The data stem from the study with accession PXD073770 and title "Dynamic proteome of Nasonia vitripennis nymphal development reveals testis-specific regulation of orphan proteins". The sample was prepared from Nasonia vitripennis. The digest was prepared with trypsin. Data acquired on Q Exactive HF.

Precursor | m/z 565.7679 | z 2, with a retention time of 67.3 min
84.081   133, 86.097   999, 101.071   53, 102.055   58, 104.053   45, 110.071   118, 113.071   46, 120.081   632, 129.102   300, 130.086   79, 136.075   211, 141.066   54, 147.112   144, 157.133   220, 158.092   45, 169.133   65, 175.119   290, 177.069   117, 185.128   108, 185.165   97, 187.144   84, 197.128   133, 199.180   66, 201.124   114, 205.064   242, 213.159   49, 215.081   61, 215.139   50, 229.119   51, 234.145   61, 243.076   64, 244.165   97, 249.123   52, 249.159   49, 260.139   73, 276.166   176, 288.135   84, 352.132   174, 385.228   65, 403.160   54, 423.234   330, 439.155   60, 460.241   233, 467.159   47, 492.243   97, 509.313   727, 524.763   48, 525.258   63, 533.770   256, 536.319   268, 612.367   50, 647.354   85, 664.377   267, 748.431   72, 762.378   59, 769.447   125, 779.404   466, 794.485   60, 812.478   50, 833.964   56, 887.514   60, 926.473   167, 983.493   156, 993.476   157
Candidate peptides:
1. M(+15.99)GFDQLFTR - 0.99
PTMs: oxidation on M1
Monoisotopic mass: 1129.5226 Da
Error: -1.2 ppm
Cleavages seen: 8 of 8
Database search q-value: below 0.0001
Protein match: Serpin domain-containing protein (A0A7M7QHV4)
Neutral mass: 1129.521 Da
Order not fixed by the main ion series: none
Explained peaks:
86.097,Imm-L/I
101.071,Imm-Q
104.053,Imm-M
120.081,Imm-F
141.066,b2-CH4SO
158.092,y1-NH3
175.119,y1
177.069,a2
205.064,b2
249.123,internal FT
276.166,y2
288.135,b3-CH4SO
352.132,b3
403.160,b4-CH4SO
423.234,y3
467.159,b4
533.770,parent-CH4SO++
536.319,y4
647.354,y5-NH3
664.377,y5
762.378,y6-NH3
779.404,y6
926.473,y7
983.493,y8